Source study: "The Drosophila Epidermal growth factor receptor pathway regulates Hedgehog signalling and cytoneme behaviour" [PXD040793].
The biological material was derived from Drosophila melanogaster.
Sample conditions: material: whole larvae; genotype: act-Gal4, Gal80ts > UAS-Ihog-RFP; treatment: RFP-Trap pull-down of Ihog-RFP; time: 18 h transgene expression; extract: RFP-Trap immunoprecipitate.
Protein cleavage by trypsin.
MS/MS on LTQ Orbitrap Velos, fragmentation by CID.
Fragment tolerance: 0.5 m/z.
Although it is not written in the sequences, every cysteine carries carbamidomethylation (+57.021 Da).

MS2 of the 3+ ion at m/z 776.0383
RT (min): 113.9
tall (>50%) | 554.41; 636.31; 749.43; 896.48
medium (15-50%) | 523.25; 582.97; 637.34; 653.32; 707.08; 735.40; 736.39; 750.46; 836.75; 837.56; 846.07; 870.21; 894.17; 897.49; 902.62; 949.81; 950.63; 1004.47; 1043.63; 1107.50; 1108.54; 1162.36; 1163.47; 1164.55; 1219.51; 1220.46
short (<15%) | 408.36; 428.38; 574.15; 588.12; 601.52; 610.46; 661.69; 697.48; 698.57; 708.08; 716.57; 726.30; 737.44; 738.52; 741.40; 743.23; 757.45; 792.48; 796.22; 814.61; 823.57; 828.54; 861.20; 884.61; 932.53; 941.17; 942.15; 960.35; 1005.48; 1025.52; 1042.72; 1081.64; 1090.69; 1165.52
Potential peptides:
1. KIWCFGPDGTGPNFILDCTK - secure, 99%
Theoretical neutral mass: 2325.0922 Da
Error: +0.4 ppm
Source protein: Eukaryotic translation elongation factor 2 (eEF2, P13060)
Residues: 634-653
Neutral mass: 2325.093 Da
Order not fixed by the main ion series: K1-W3, P7-D8, G9-T10, P12-N13, D17-K20
Peaks accounted for: {"y4+": 523.25, "y5+ +L": 636.31, "y6+ +I": 749.43, "y7+ +F": 896.48, "y9+ +PN": 1107.50, "y9++": 554.41, "y10+ +G": 1164.55, "y10++": 582.97, "y16++": 870.21, "b3+ +KIW": 428.38, "b5+ +CF": 735.40, "b6+ +G": 792.48, "b8+ +PD": 1004.47, "b11+ +GTG": 1219.51, "b11++": 610.46, "b15++": 846.07, "b16++ +L": 902.62, "b13-H2O++": 707.08, "b19-H2O++": 1081.64, "b19++ or y19-H2O++": 1090.69, "y5+ isotope": 637.34, "b5+ isotope": 736.39, "y6+ isotope": 750.46, "y7+ isotope": 897.49, "b8+ isotope": 1005.48, "y9+ isotope": 1108.54, "y10+ isotope": 1165.52, "b11+ isotope": 1220.46}